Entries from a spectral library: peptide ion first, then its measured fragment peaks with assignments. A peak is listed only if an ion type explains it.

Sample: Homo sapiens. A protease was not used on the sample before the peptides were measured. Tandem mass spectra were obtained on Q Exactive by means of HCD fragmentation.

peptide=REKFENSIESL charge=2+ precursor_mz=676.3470
102.055	246	E immonium
120.081	369	F immonium
132.102	999	y1
201.123	287	y2-H2O
219.134	647	y2
330.165	346	y3-H2O
437.216	185	b7-H2O^2+
494.249	211	b8-NH3^2+
502.762	196	b8^2+
558.281	204	b9-H2O^2+
558.768	213	b9-NH3^2+
561.315	145	b4
567.283	434	b9^2+
601.795	190	b10-H2O^2+
610.798	261	b10^2+
667.339	333	p-H2O^2+
690.357	239	b5
804.400	284	b6
873.430	142	b7-H2O
891.437	308	b7
976.522	224	a8
1004.516	540	b8
1133.563	415	b9
Match confidence: high, 99%

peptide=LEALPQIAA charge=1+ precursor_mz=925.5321
70.066	104	P immonium
86.097	155	L/I immonium
215.139	33	a2
243.132	86	b2
314.171	394	b3
339.202	486	internal-LPQ
385.206	27	y4-NH3
399.261	98	a4
410.240	277	internal-ALPQ
427.255	177	b4
452.287	45	internal-LPQI
499.287	999	y5
612.367	65	y6
624.375	30	a6
652.367	201	b6
737.455	50	a7
765.450	87	b7
836.495	34	b8
Match confidence: high, 99%

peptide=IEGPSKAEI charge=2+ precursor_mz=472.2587
70.066	49	P immonium
84.045	20	E-H2O immonium
84.081	32	K-NH3 immonium
86.097	999	L/I immonium
102.055	43	E immonium
127.087	19	internal-GP-CO
132.102	146	y1
155.081	29	internal-GP
173.092	10	internal-AE-CO
187.071	34	internal-EG
201.087	18	internal-AE
215.139	506	a2
242.113	20	internal-GPS
243.134	359	b2
300.154	43	b3
313.186	29	internal-PSK
351.196	19	y7^2+
370.208	74	internal-GPSK
460.276	31	y4
547.306	29	y5
644.359	82	y6
683.372	52	b7
701.382	447	y7
812.414	106	b8
830.425	122	y8
Match confidence: high, 99%

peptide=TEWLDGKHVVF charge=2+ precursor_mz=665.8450
102.055	106	E immonium
110.072	135	H immonium
120.081	270	F immonium
159.092	999	W immonium
166.086	219	y1
199.144	74	internal-VV
201.124	77	internal-LD-CO
203.103	723	a2
229.119	72	internal-LD
231.098	908	b2
237.135	88	internal-HV
265.154	315	y2
272.176	181	internal-WL-CO
300.172	73	internal-WL
415.196	83	internal-WLD
417.176	435	b3
422.250	83	internal-GKHV
484.236	238	b8^2+
501.284	120	y4
530.261	86	b4
533.770	330	b9^2+
542.284	87	y9-NH3^2+
550.798	269	y9^2+
583.303	213	b10^2+
686.399	170	y6
801.424	409	y7
914.511	352	y8
949.452	301	b8-H2O
967.461	94	b8
1066.534	222	b9
1100.591	289	y9
Match confidence: high, 99%